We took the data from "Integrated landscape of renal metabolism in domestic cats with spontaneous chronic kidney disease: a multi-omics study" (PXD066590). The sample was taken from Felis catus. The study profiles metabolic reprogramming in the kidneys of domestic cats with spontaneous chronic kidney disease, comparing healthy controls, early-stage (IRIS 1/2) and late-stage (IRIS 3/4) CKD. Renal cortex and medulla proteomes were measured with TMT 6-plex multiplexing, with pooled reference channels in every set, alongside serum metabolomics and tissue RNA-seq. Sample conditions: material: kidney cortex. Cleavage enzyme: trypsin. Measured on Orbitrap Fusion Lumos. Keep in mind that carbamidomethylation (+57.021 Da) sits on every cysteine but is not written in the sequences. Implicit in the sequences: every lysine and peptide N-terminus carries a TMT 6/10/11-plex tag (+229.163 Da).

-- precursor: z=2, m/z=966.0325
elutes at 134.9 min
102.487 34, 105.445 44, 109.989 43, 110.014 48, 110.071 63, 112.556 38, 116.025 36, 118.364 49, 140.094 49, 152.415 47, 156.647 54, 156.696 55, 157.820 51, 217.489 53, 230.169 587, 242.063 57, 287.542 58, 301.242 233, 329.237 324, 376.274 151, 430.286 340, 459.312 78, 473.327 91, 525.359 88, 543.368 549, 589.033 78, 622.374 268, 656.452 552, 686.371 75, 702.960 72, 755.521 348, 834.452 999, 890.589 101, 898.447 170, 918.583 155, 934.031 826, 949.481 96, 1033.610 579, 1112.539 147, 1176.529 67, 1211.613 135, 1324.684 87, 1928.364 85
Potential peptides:
- VTLIVYDPDYM(+15.99)K	confident
Modifications: oxidation on M11; Formula: C84[13C]8H145N15[15N]2O25S; Monoisotopic mass: 1930.0527 Da; Share of listed intensity explained: 85%; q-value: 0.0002; Observed mass: 1930.050 Da; Residues whose order the peaks leave open: P8-D9, Y10-M11
Fragment assignments: 834.452 [y5-CH4SO]; 934.031 [parent-CH4SO++]; 230.169 [cleaved tag]; 1033.610 [b7]; 656.452 [b4]; 543.368 [b3]; 755.521 [b5]; 430.286 [b2]; 329.237 [b1]; 622.374 [y3-CH4SO]; 301.242 [a1]; 898.447 [y5]; 918.583 [b6]; 376.274 [y1]; 1112.539 [y7-CH4SO]; 1211.613 [y8-CH4SO]; 890.589 [a6]; 949.481 [y6-CH4SO]; 525.359 [b3-H2O]; 459.312 [y2-CH4SO]; 686.371 [y3]; 1176.529 [y7]